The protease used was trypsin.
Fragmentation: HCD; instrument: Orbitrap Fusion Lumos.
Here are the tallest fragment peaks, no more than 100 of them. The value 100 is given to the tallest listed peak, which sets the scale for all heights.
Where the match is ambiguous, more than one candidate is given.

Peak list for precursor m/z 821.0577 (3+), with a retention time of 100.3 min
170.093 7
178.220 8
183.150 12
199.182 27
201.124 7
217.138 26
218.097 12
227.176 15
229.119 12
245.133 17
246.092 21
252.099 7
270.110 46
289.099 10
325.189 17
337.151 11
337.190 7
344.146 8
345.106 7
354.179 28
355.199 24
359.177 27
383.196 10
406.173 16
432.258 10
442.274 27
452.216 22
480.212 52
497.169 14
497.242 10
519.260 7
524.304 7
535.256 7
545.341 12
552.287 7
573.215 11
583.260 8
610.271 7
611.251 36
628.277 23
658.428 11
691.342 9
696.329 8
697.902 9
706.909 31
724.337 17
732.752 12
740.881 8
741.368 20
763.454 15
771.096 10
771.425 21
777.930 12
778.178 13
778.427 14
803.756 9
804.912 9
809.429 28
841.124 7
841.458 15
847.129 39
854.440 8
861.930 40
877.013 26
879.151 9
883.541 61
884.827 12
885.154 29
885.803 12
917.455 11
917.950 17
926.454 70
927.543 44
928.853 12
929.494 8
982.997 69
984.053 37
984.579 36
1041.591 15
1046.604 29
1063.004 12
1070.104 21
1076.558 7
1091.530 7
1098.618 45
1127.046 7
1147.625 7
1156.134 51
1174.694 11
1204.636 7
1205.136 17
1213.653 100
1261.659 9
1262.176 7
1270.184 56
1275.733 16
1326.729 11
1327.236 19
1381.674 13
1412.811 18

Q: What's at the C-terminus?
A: Lysine (K).

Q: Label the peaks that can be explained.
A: y3 432.258, y8 1076.558, y11 1381.674, y11(2+) 691.342, y12(2+) 740.881, y13(2+) 804.912, y14(2+) 861.930, y15(2+) 926.454, y16(2+) 982.997, y17(2+) 1063.004, y18(2+) 1091.530, y19(2+) 1127.046, b4 337.151, b6 610.271, y15-H2O(2+) 917.455, y15-NH3(2+) 917.950

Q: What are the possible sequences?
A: [-17.0265]-QPAGC[+57.0215]LENQVSAFLEEIC[+57.0215]REK (prob. 0.99)

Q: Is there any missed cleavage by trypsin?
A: 1 (after R19).

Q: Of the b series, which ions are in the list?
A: b4 and b6.

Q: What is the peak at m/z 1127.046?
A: Ion: y19(2+). m/z: 1127.046. Corresponds to the last 19 residues (AGCLENQVSAFLEEICREK), charge 2+.

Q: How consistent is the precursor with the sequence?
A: Compared with the calculated m/z (821.0544), the error amounts to +4.0 ppm.